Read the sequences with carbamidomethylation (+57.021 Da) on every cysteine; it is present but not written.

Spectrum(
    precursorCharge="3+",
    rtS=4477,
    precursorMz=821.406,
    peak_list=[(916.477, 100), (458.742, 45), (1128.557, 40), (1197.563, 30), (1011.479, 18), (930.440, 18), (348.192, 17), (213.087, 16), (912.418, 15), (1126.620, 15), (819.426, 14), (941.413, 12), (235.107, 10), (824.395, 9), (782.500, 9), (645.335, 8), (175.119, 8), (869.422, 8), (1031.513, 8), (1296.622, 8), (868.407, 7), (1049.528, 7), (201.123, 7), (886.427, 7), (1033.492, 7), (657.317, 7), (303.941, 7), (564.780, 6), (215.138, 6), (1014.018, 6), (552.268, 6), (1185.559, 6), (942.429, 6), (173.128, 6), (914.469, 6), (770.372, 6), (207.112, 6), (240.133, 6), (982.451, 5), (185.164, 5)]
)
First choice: GLTEQQTQFTSLPDPPEVEFAK
Confidence: 90%
Modifications: none
Matched intensity: 55%
Neutral mass: 2461.196 Da
Annotation: y7 819.426 | y8 +P 916.477 | y8^2+ 458.742 | y9 +D 1031.513 | y10 +P 1128.557 | y10^2+ 564.780 | b6 657.317 | b8 +TQ 886.427 | b9 +F 1033.492 | y2-NH3 201.123 | y3-NH3 348.192 | b8-H2O 868.407 | int PD 213.087 | int LT 215.138 | int PPEVE 552.268

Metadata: The sample originates from Mus musculus. Digested with trypsin. MS/MS on Q Exactive HF, fragmentation by HCD.